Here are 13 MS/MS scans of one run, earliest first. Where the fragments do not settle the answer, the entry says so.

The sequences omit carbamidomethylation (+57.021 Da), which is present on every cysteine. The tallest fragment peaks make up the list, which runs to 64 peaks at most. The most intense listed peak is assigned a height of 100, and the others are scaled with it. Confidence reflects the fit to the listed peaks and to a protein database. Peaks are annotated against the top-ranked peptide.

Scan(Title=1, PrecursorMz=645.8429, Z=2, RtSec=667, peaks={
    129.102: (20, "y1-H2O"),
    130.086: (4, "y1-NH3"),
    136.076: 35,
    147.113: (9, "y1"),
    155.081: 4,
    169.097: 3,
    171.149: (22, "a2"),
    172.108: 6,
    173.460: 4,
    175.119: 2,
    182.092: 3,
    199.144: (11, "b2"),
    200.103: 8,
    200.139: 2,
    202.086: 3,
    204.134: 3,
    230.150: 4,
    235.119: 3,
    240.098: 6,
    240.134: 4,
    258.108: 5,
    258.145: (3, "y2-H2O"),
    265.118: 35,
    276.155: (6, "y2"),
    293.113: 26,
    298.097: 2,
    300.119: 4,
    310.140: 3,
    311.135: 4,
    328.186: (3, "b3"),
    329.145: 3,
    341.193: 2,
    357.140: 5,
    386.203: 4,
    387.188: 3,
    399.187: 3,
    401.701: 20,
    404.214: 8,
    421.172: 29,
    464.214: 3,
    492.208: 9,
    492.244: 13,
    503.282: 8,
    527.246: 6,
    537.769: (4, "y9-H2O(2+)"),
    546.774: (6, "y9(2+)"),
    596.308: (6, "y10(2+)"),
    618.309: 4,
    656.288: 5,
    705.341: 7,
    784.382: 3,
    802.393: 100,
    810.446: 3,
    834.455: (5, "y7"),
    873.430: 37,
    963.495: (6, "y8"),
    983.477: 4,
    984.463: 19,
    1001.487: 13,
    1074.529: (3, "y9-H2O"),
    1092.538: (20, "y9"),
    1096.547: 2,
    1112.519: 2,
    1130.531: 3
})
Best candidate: VVEESTKELEK
Confidence: 99%
Calculated mass: 1289.6715 Da

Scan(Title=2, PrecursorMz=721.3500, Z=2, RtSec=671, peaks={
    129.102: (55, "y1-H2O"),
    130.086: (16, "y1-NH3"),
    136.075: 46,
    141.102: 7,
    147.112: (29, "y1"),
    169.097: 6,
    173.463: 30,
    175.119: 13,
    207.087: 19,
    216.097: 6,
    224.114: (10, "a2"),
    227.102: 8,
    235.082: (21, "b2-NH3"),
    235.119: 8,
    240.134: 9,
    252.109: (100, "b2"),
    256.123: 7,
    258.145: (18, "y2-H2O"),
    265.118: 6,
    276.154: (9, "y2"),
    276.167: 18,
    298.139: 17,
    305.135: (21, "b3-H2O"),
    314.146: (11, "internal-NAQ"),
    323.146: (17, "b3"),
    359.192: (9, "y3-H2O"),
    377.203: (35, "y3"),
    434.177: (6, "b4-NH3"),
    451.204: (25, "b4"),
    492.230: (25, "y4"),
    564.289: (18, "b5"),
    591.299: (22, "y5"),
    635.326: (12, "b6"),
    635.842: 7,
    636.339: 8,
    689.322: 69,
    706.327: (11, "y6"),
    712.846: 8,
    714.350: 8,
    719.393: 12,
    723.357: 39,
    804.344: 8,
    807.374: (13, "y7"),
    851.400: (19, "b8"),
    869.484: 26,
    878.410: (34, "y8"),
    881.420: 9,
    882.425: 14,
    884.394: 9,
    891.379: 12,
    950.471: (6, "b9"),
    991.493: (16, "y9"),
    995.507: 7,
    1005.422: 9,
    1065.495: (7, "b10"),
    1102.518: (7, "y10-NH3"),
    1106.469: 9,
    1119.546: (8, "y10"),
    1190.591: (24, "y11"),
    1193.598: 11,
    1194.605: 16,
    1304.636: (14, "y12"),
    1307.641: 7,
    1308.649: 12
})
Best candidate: HNAQIATDVDTEK
Confidence: 99%
Calculated mass: 1440.6845 Da

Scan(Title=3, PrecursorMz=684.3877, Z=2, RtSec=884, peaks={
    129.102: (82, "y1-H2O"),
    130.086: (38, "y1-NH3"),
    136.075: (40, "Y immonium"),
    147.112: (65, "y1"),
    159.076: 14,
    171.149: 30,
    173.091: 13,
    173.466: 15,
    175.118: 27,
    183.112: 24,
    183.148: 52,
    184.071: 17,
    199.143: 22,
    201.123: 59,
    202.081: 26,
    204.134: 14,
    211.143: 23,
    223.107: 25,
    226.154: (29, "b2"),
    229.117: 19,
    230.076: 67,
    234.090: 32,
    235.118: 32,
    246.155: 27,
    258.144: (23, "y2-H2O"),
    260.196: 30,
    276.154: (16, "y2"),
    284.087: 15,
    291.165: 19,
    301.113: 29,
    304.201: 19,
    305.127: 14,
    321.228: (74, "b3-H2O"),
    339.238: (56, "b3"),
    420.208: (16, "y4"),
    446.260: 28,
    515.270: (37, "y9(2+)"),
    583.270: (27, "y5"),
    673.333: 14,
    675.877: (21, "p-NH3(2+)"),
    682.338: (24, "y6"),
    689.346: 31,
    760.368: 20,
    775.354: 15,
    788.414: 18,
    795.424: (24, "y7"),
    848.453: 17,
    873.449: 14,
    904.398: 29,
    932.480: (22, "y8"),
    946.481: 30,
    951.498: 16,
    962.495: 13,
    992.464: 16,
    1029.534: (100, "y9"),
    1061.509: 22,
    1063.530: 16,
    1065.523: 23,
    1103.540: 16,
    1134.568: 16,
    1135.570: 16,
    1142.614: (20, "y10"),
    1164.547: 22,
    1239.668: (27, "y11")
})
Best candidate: KPLPHLVYGSEK
Confidence: 99%
Calculated mass: 1366.7609 Da

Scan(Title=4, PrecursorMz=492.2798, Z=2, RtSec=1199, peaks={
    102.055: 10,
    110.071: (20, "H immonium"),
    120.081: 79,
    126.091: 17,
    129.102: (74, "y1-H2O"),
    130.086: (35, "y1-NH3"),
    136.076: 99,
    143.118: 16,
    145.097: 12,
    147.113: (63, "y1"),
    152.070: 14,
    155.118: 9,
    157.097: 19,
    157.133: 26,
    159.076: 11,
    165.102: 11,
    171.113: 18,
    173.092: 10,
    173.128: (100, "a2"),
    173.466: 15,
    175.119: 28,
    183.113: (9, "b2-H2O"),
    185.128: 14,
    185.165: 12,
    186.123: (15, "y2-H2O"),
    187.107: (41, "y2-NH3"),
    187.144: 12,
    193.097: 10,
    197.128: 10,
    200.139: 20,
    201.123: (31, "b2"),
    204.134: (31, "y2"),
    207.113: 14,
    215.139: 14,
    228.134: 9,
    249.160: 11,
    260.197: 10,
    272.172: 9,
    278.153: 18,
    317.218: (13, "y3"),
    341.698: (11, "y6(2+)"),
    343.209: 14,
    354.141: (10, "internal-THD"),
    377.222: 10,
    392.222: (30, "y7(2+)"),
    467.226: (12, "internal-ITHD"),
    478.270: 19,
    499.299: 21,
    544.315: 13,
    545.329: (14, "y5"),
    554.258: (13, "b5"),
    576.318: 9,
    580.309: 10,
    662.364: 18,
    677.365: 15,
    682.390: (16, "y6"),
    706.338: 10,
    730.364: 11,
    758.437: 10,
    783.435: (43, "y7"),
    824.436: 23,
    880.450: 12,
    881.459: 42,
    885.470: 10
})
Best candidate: SITHDILGK
Confidence: 99%
Calculated mass: 982.5447 Da

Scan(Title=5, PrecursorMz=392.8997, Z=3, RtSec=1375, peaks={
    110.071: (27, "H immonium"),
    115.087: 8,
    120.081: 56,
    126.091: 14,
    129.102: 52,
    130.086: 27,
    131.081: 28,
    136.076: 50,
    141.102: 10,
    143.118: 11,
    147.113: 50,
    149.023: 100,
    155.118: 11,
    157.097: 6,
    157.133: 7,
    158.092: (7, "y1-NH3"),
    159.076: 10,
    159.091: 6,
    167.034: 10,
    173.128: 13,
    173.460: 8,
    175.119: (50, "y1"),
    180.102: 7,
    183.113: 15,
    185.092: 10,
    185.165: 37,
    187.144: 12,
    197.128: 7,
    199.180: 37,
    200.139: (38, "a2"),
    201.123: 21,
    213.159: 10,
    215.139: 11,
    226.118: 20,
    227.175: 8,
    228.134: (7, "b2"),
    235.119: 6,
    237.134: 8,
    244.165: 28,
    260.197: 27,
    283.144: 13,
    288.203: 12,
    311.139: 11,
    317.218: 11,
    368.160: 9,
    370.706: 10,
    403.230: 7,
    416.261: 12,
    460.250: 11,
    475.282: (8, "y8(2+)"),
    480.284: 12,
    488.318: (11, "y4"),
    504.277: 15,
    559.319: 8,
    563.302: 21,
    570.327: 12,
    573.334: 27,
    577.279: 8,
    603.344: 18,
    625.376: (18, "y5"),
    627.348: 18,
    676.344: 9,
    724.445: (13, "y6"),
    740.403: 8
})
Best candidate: NLPQVHTIVR
Confidence: 99%
Calculated mass: 1175.6775 Da

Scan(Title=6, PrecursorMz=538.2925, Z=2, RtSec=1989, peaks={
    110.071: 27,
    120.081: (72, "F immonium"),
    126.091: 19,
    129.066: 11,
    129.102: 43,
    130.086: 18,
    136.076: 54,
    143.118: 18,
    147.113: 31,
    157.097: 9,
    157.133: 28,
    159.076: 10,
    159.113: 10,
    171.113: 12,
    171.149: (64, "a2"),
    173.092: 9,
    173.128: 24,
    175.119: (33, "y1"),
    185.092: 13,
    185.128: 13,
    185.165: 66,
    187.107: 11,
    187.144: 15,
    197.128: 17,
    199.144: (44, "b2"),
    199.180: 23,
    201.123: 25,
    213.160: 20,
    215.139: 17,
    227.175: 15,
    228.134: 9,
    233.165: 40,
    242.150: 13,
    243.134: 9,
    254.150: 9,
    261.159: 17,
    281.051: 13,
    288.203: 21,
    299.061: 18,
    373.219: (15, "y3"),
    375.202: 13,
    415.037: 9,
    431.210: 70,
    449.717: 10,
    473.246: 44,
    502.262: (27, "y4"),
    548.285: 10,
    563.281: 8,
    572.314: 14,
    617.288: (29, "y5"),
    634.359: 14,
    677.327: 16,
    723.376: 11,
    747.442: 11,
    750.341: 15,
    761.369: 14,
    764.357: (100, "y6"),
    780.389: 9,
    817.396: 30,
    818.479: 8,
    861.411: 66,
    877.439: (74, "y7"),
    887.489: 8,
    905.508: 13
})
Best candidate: VVIFDEPTR
Confidence: 99%
Calculated mass: 1074.5710 Da

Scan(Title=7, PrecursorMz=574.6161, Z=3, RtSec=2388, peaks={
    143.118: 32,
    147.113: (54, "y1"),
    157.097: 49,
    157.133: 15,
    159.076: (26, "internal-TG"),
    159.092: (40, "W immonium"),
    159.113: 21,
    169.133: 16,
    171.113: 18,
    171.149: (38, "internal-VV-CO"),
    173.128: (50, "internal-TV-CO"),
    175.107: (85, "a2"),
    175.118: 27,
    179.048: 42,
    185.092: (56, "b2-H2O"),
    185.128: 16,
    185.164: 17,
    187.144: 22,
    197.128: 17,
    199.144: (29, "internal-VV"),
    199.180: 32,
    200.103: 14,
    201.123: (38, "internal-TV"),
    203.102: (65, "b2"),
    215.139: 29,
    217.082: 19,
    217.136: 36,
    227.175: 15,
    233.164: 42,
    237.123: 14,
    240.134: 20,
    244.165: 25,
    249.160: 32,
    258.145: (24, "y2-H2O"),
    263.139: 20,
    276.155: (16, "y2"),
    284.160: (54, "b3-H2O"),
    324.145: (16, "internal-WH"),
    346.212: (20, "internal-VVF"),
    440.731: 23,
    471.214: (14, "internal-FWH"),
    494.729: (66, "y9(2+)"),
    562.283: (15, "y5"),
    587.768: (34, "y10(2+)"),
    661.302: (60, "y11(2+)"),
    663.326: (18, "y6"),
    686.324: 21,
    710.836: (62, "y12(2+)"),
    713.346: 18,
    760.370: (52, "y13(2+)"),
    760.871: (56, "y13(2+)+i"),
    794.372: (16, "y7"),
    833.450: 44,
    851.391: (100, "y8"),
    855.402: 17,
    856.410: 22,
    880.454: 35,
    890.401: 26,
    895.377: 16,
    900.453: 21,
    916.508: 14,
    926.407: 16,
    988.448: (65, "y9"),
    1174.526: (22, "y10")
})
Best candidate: TTVVFWHGMTGTQEK
Confidence: 99%
Calculated mass: 1720.8243 Da

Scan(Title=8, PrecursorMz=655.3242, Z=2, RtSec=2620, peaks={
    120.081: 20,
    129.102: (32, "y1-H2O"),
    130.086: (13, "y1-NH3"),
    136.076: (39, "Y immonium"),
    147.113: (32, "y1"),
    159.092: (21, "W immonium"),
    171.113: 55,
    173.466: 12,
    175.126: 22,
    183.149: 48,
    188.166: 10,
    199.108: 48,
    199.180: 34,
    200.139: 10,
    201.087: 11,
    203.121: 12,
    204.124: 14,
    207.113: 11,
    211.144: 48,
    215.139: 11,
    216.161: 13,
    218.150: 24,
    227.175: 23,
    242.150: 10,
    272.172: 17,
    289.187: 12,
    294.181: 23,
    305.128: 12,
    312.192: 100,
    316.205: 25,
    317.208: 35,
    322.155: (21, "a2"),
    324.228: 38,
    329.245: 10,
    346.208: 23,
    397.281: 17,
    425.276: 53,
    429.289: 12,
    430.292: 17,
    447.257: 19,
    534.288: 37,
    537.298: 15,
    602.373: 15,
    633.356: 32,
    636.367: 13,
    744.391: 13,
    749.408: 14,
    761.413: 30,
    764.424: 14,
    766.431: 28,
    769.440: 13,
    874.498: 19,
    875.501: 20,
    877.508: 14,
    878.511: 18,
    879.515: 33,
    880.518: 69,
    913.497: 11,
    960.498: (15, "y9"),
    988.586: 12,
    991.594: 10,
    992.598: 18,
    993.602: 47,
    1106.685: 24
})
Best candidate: WYGVELTAENK
Confidence: 60%

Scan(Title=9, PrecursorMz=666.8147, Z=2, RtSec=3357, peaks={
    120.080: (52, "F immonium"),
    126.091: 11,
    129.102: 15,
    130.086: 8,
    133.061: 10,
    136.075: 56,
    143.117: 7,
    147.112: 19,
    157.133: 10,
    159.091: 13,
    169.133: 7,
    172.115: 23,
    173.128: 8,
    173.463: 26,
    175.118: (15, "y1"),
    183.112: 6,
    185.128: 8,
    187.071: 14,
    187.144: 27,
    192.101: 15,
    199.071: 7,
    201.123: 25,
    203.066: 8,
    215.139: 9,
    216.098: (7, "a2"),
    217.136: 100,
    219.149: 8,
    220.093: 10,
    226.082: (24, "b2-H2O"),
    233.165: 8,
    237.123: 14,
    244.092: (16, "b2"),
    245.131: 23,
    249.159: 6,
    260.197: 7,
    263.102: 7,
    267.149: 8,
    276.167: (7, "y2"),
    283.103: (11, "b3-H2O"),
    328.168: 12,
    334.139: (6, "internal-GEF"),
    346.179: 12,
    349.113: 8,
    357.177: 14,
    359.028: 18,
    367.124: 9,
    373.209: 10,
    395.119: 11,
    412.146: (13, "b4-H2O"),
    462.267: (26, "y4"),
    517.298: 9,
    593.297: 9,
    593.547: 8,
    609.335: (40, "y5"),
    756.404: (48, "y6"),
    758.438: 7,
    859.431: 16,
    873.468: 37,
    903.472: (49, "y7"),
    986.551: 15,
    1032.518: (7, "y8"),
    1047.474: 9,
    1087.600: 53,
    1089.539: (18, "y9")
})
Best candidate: ENGEFFFSVTR
Confidence: 99%
Calculated mass: 1331.6146 Da

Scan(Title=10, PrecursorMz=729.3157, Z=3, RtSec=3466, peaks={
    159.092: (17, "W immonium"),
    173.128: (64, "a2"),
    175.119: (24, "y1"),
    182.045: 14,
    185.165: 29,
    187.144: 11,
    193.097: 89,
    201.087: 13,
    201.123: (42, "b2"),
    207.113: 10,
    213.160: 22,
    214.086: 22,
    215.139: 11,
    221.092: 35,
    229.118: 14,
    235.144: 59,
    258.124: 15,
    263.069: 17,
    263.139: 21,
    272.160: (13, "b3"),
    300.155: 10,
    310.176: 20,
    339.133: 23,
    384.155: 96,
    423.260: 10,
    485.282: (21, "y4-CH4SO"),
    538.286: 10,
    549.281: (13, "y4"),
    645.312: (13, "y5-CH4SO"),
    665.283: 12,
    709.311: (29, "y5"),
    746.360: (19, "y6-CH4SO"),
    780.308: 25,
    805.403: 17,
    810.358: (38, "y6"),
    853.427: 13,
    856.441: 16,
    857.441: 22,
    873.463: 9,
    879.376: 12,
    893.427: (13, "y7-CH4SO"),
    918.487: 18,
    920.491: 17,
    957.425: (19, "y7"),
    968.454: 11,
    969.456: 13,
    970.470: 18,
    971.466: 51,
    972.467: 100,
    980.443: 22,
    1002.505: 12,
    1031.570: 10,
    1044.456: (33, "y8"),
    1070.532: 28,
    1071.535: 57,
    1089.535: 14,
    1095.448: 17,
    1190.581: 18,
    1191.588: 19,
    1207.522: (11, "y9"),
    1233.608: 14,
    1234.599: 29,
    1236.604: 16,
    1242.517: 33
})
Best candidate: TVAWYDNEYSFTCQM[+15.9949]VR
Confidence: 99%
Calculated mass: 2184.9245 Da

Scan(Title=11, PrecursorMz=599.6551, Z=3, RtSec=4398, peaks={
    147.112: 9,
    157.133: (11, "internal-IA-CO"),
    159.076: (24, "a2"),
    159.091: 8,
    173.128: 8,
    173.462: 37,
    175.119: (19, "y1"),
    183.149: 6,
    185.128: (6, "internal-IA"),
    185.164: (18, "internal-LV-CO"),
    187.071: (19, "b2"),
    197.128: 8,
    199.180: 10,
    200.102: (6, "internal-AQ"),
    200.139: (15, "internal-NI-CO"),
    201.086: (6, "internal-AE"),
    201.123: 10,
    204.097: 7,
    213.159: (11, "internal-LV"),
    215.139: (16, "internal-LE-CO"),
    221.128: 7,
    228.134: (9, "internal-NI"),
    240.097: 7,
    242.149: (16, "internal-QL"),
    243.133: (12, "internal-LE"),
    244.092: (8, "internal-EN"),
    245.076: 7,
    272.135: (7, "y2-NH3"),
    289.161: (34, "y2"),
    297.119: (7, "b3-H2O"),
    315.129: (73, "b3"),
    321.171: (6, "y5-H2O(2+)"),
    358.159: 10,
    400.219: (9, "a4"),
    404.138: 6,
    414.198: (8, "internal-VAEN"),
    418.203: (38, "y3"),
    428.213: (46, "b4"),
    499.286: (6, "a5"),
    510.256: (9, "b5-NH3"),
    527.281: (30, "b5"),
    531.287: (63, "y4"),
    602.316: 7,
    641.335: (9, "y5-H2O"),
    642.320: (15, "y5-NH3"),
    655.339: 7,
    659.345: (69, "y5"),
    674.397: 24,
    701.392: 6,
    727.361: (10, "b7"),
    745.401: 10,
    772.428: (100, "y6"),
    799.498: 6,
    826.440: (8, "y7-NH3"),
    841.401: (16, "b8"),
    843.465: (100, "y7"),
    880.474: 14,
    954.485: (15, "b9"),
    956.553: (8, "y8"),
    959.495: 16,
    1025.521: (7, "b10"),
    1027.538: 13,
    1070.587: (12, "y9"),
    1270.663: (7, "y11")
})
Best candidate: DAQLVAENIALQLENR
Confidence: 99%
Calculated mass: 1795.9428 Da

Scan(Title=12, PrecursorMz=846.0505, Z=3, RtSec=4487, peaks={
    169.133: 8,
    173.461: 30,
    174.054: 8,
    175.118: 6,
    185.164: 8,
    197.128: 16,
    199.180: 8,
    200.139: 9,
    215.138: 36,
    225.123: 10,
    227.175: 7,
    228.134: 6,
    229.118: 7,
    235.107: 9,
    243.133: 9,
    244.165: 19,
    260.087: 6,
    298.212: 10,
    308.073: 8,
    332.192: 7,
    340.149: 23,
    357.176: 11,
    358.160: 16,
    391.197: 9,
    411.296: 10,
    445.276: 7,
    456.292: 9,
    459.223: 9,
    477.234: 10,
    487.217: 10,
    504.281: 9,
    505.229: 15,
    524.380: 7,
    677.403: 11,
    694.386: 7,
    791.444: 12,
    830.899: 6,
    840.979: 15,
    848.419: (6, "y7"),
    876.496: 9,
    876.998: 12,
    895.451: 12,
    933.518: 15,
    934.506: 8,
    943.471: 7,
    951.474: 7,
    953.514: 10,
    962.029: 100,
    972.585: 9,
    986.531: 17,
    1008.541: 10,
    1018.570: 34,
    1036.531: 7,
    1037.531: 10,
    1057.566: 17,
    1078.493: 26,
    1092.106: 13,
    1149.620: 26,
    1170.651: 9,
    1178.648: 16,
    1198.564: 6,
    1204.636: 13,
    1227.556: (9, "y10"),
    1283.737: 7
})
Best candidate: ADFVACSNPAYLDTYDMVQDLK
Confidence: 60%

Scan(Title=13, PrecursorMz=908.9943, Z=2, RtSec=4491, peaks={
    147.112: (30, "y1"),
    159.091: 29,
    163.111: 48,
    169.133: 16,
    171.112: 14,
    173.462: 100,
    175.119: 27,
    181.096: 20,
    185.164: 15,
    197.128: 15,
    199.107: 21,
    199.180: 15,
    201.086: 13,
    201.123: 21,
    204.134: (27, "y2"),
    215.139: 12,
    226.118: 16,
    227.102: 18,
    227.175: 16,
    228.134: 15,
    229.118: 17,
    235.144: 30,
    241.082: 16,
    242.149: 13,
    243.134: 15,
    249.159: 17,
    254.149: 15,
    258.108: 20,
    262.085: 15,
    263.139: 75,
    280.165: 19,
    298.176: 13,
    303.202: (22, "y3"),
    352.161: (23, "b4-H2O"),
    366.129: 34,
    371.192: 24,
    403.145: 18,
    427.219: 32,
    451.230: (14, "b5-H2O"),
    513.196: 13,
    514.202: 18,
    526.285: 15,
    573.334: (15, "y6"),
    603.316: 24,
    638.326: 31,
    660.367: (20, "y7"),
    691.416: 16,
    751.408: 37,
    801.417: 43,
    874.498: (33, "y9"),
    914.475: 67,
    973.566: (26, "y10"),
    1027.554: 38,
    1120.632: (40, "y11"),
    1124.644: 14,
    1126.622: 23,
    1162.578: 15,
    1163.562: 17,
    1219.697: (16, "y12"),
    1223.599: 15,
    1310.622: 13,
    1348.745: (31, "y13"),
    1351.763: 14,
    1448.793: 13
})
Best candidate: GNPTVEVFVTLSNGVVGK
Confidence: 99%
Calculated mass: 1815.9731 Da

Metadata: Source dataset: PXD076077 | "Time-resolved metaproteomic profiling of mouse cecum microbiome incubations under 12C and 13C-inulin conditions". Cecal microbial cells incubated anaerobically at 37 °C in 10-fold diluted Gifu medium with 4 g/l inulin or U-13C-inulin; proteins trypsin-digested; label-free DDA LC-MS/MS on Orbitrap Fusion. Proteins were subjected to digestion with trypsin. MS/MS on Orbitrap Fusion, fragmentation by HCD.